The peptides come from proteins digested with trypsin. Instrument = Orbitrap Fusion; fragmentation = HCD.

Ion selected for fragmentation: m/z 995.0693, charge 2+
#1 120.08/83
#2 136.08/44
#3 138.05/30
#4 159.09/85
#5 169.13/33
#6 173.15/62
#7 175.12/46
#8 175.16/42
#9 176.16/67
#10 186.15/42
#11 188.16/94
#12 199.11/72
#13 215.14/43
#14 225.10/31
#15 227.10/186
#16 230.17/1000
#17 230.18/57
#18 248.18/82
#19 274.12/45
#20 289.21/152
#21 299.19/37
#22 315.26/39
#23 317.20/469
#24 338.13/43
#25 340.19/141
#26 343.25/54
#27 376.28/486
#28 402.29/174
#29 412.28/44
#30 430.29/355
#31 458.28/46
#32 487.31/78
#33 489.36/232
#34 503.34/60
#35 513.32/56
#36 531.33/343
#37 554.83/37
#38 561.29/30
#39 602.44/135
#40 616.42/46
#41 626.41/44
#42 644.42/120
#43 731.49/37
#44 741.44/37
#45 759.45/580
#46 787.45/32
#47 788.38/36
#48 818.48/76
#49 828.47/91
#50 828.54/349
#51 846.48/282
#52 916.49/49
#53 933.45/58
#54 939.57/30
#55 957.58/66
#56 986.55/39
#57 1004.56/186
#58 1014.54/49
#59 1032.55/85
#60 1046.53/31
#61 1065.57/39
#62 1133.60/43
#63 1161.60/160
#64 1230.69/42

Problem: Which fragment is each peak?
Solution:
376.28 → y1
489.36 → y2
602.44 → y3
731.49 → y4
828.54 → y5
957.58 → y6
1230.69 → y8
317.20 → b1
430.29 → b2
531.33 → b3
644.42 → b4
759.45 → b5
846.48 → b6
1032.55 → b7
1161.60 → b8
939.57 → y6-H2O
412.28 → b2-H2O
513.32 → b3-H2O
626.41 → b4-H2O
741.44 → b5-H2O
828.47 → b6-H2O
1014.54 → b7-H2O
289.21 → a1
402.29 → a2
503.34 → a3
616.42 → a4
818.48 → a6
1004.56 → a7
1133.60 → a8
986.55 → precursor-NH3^2
199.11 → int(EP-CO)
215.14 → int(LT)
227.10 → int(EP)
274.12 → int(SW)
340.19 → int(PEL)
159.09 → immonium W
230.17 → whole tag

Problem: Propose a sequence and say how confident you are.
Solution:
1. (tmt)-SLTLDSWEPELLK(tmt) (99%)

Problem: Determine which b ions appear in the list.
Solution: b1, b2, b3, b4, b5, b6, b7 and b8.

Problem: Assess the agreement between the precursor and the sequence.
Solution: The m/z should be 995.0691 in theory, so the error is +0.2 ppm.

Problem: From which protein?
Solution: Arf-GAP with coiled-coil, ANK repeat and PH domain-containing protein (Acap3, A0A8I6A5L6), residues 457 to 469; the same sequence is also encoded elsewhere (other genes: 1).

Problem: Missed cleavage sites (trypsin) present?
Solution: None present.